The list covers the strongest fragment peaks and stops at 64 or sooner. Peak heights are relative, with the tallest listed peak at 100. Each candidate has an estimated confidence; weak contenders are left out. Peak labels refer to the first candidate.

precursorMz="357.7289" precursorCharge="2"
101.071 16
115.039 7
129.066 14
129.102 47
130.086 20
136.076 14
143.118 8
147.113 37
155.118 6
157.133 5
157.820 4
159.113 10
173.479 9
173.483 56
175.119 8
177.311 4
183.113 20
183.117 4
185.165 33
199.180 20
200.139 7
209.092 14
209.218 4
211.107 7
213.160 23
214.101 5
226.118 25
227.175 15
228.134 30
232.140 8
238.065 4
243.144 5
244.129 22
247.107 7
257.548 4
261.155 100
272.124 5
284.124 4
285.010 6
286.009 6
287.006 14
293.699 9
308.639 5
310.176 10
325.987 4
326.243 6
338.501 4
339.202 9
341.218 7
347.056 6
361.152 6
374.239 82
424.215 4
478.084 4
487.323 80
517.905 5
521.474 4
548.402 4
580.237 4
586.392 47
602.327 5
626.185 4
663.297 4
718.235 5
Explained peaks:
* 101.07 = a2
* 129.07 = b2
* 129.10 = y1-H2O
* 130.09 = y1-NH3
* 147.11 = y1
* 185.17 = int. VL-CO
* 199.18 = int. LL-CO
* 200.14 = a3
* 213.16 = int. VL
* 227.18 = int. LL
* 228.13 = b3
* 243.14 = y2-H2O
* 244.13 = y2-NH3
* 261.16 = y2
* 293.70 = y5²⁺
* 326.24 = int. VLL
* 341.22 = b4
* 374.24 = y3
* 487.32 = y4
* 586.39 = y5
Possible peptides:
1. GAVLLNK (prob. 99%)
Explained intensity: 64%; Cleavages seen: 5 of 6; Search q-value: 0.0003; Observed mass: 713.443 Da

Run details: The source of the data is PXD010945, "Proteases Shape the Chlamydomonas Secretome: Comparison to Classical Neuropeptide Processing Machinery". The sample was obtained from Chlamydomonas reinhardtii. Sample details: material: soluble secretome of mating gametes; extract: SDS-PAGE gel slice, tryptic digest. Enzyme: trypsin. Precursors were fragmented using HCD; instrument: Orbitrap Fusion.